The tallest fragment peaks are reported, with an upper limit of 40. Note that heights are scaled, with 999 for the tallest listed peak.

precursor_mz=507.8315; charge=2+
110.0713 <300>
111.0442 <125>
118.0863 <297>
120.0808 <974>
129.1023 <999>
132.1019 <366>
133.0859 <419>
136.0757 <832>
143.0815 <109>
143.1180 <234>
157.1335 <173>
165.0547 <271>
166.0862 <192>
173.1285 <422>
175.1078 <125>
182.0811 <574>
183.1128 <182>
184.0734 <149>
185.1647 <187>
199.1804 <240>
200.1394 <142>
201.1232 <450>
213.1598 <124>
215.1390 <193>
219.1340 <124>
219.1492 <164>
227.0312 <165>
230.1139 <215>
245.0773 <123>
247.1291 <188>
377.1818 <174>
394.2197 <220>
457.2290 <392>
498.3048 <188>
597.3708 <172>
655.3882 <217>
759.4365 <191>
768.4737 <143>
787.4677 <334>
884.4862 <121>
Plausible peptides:
#1 KLKTALLDI: probable
Formula: C47H87N11O13 | Error: -0.0 ppm | Matched intensity: 5% | Backbone bonds with an ion: 2 of 8 | From protein: Long-chain-fatty-acid--CoA ligase 4 (ACSL4, O60488) | Location: 211-219 | Organism: Homo sapiens
Ion assignments:
| m/z | ion |
|---|---|
| 132.1019 | y1 |
| 247.1291 | y2 |

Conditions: In terms of species, the sample is from Homo sapiens. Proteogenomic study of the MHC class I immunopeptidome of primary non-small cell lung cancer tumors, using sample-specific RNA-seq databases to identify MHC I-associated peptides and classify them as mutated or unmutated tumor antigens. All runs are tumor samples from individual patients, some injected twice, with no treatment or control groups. The samples were not digested with a protease. Acquisition instrument: orbitrap.